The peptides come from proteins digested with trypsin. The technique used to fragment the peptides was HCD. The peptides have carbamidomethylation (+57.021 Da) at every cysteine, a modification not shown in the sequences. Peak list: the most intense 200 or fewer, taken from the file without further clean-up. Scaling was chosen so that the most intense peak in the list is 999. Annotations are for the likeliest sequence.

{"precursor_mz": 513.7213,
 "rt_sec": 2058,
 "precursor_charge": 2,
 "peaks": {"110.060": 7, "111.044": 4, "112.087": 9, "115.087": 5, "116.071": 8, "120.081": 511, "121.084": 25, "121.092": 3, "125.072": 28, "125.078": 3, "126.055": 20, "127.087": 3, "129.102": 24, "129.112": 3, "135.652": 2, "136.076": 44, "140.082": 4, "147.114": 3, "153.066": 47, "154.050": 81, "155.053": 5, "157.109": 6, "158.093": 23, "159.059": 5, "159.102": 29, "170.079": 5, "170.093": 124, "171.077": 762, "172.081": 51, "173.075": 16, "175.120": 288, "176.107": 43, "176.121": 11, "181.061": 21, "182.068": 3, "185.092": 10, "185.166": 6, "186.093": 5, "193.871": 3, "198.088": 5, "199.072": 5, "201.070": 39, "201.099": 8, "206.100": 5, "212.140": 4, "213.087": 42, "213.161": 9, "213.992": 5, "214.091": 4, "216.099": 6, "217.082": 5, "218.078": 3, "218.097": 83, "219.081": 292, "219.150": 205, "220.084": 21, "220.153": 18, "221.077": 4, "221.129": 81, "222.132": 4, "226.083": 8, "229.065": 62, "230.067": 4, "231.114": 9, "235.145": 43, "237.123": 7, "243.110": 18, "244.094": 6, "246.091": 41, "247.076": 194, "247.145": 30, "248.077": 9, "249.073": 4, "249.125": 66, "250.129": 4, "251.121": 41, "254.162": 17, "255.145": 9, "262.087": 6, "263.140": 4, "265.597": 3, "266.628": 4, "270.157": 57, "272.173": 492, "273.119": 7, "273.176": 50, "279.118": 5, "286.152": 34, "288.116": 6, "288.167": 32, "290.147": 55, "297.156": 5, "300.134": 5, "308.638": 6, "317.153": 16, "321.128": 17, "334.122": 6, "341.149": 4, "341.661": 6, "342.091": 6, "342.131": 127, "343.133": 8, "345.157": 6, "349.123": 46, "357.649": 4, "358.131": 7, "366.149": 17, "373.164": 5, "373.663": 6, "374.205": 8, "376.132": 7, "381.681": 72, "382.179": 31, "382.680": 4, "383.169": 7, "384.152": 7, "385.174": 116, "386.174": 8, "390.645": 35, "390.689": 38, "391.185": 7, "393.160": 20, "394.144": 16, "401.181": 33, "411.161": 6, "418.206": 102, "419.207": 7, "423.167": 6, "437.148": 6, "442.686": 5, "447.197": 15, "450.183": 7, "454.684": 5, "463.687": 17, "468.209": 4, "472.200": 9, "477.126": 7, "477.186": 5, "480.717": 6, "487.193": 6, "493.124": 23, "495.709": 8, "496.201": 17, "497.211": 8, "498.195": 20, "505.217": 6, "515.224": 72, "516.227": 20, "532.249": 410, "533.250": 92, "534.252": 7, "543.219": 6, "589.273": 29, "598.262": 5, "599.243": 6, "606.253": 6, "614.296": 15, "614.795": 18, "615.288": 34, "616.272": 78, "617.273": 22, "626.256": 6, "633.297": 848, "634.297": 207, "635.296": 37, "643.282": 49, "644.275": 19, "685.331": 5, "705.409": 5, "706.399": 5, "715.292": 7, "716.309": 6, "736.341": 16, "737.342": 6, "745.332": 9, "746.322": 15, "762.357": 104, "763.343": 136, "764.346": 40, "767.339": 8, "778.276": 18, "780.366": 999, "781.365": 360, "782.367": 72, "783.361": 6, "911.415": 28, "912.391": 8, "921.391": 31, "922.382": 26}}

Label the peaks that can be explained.
112.087 imm. R-NH3, 120.081 imm. F, 121.084 imm. F 13C, 157.109 y1-H2O, 158.093 y1-NH3, 175.120 y1, 176.121 y1 13C, 198.088 internal TN-H2O, 216.099 internal TN, 219.081 a2, 220.084 a2 13C, 221.129 internal FT-CO, 222.132 internal FT-CO 13C, 229.065 b2-H2O, 230.067 b2-H2O 13C, 231.114 internal FT-H2O, 243.110 internal NQ, 244.094 internal QD, 247.076 b2, 248.077 b2 13C, 249.125 internal FT, 250.129 internal FT 13C, 251.121 internal MF-CO, 266.628 y4++, 273.119 y2-NH3, 279.118 internal MF, 290.147 y2, 308.638 y5-NH3++, 317.153 y5++, 366.149 a3, 376.132 b3-H2O, 381.681 y6-H2O++, 390.689 y6++, 394.144 b3, 401.181 y3-NH3, 418.206 y3, 419.207 y3 13C, 447.197 y7-H2O++, 477.186 b4-H2O, 532.249 y4, 533.250 y4 13C, 534.252 y4 13C2, 615.288 y5-H2O, 616.272 y5-NH3, 617.273 y5-NH3 13C, 633.297 y5, 634.297 y5 13C, 635.296 y5 13C2, 762.357 y6-H2O, 763.343 y6-NH3, 764.346 y6-NH3 13C, 780.366 y6, 781.365 y6 13C, 782.367 y6 13C2, 911.415 y7

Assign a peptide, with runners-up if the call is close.
N[Deamidated]MFTNQDR
Certainty: very high

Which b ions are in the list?
b2 and b3.

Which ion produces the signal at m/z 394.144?
At m/z 394.144 the ion is b3, which denotes the first 3 residues (NMF), charge 1+.

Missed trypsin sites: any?
Zero.

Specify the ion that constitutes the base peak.
Peak m/z 780.366 -> y6: the last 6 residues (FTNQDR), charge 1+.